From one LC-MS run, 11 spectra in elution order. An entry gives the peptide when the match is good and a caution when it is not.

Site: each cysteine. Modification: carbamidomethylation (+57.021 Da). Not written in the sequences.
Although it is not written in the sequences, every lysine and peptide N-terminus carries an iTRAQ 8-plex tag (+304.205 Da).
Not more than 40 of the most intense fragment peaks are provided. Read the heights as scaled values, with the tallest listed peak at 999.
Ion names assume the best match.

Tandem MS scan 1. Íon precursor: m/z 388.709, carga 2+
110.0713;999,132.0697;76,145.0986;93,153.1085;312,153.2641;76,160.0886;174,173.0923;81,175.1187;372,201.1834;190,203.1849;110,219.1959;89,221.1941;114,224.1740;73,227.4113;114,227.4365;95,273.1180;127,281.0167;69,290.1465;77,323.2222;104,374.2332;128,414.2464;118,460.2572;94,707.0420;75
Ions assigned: none
Candidates, best first: unknown

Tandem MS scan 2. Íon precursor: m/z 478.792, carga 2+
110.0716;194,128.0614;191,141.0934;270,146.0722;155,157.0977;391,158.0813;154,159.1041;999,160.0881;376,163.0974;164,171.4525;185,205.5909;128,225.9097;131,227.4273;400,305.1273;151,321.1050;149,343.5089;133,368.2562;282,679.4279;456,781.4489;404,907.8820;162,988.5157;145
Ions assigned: none
Candidates, best first: none found

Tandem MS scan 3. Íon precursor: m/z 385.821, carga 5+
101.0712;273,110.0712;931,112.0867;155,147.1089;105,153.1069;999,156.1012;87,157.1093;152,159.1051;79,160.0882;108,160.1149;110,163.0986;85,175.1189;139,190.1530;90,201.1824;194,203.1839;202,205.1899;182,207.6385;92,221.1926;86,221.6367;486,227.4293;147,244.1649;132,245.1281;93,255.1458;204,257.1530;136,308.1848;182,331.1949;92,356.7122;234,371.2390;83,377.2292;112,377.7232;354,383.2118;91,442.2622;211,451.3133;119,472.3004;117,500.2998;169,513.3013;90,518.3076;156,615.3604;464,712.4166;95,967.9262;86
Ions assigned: none
Candidates, best first: not identified

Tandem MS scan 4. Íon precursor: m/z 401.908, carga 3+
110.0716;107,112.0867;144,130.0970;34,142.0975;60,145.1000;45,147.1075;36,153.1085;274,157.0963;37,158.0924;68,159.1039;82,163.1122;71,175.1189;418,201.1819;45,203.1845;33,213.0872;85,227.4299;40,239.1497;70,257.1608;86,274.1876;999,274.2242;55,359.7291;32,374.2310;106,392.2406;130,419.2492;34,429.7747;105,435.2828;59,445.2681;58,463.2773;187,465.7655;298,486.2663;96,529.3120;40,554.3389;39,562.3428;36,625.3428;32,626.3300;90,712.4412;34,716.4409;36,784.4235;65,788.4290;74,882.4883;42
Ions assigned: 112.0867 = R-NH3 immonium, 158.0924 = y1-NH3+, 175.1189 = y1+, 213.0872 = int PD, 257.1608 = y2-NH3+, 274.1876 = y2+, 359.7291 = b4++, 392.2406 = b1+, 435.2828 = a2+, 445.2681 = b2-H2O+, 463.2773 = b2+, 465.7655 = b6++, 486.2663 = y4+, 562.3428 = b3+, 625.3428 = y5-NH3+
Candidates, best first:
1) SAVRPDVR 0.90
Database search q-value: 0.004

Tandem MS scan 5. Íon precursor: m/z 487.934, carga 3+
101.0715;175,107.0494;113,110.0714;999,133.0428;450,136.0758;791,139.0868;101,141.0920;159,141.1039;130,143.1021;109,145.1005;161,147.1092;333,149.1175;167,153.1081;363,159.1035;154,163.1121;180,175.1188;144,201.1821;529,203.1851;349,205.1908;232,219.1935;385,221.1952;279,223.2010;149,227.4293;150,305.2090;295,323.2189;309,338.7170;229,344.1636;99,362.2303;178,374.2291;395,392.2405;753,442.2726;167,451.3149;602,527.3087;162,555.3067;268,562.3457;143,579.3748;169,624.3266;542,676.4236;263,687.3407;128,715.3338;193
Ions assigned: 101.0715 = Q immonium, 133.0428 = C(cam) immonium, 136.0758 = Y immonium, 305.2090 = intact tag, 338.7170 = y3++, 374.2291 = y4++, 392.2405 = b1+, 451.3149 = y1+, 527.3087 = a2+, 555.3067 = b2+, 562.3457 = y2-NH3+, 579.3748 = y2+, 676.4236 = y3+, 687.3407 = a3+, 715.3338 = b3+
Candidates, best first:
1) SYCAPQK 0.85
2) none of these 0.15
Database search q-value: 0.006

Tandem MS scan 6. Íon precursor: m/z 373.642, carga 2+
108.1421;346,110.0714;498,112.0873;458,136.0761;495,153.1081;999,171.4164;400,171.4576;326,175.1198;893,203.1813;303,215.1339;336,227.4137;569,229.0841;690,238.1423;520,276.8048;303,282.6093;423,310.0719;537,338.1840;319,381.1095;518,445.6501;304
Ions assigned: none
Candidates, best first: no confident match

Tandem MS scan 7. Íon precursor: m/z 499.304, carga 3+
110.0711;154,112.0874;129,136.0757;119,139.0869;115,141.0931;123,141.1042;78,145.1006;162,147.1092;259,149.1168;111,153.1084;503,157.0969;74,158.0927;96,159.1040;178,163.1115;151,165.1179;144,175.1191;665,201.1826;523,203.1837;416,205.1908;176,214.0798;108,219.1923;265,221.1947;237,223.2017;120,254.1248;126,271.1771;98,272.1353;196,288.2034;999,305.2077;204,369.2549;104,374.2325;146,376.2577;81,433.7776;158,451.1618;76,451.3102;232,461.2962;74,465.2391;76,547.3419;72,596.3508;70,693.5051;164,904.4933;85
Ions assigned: 112.0874 = R-NH3 immonium, 158.0927 = y1-NH3+, 175.1191 = y1+, 271.1771 = y2-NH3+, 288.2034 = y2+, 369.2549 = b1++, 433.7776 = b2++, 547.3419 = b4++, 596.3508 = b5-NH3++
Candidates, best first:
1) KELNDIR 0.85
2) none of these 0.15
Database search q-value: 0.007

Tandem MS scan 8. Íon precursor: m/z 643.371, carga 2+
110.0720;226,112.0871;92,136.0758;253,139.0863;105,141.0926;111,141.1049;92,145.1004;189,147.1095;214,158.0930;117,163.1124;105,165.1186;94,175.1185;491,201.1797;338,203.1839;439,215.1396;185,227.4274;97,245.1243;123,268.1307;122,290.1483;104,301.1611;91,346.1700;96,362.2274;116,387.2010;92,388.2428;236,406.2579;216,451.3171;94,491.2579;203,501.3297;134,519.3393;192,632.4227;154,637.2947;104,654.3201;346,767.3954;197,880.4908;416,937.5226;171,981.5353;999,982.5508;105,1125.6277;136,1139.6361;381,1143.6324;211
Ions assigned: 112.0871 = R-NH3 immonium, 136.0758 = Y immonium, 158.0930 = y1-NH3+, 175.1185 = y1+, 245.1243 = y2-NH3+, 346.1700 = y3-NH3+, 406.2579 = b1+, 491.2579 = y5+, 501.3297 = b2-H2O+, 519.3393 = b2+, 632.4227 = b3+, 637.2947 = y6-NH3+, 654.3201 = y6+, 767.3954 = y7+, 880.4908 = y8+
Candidates, best first:
1) TLIYGATSR 0.85
2) none of these 0.15
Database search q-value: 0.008

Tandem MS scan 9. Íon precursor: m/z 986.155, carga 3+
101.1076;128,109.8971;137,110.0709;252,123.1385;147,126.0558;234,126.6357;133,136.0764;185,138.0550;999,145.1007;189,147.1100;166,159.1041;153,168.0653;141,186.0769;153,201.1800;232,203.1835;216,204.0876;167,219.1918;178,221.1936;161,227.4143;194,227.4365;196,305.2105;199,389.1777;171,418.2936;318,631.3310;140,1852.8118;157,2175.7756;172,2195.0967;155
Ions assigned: none
Candidates, best first: no confident match

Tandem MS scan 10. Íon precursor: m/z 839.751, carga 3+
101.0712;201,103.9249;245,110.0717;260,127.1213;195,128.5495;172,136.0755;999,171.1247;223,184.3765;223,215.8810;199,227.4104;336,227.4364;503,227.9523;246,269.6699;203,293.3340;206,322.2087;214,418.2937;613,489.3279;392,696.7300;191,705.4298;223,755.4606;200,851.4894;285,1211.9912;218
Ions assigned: none
Candidates, best first: no reliable match

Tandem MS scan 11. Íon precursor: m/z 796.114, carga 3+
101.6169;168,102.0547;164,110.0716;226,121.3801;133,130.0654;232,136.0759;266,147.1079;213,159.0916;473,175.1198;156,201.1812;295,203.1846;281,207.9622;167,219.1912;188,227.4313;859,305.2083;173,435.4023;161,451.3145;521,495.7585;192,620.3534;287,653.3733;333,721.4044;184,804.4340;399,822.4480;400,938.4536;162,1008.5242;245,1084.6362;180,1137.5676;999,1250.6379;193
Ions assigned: 102.0547 = E immonium, 159.0916 = W immonium, 305.2083 = intact tag, 451.3145 = y1+, 620.3534 = b3+, 653.3733 = y3+, 721.4044 = b4+, 804.4340 = b5-H2O+, 822.4480 = b5+, 1008.5242 = b6+, 1137.5676 = b7+, 1250.6379 = b8+
Candidates, best first:
1) DSITTWEILAVSLSDK 0.98
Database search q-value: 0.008

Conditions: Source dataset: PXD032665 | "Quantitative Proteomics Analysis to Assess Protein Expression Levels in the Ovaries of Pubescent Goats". The analysed material came from Capra hircus. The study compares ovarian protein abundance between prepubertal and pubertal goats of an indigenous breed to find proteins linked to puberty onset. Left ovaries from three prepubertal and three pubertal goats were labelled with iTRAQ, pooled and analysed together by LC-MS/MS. The sample: strain: Anhui white goat; material: ovary; itraq mix: prepubertal and pubertal ovaries. Proteins were proteolysed with trypsin. Instrument = Q Exactive HF.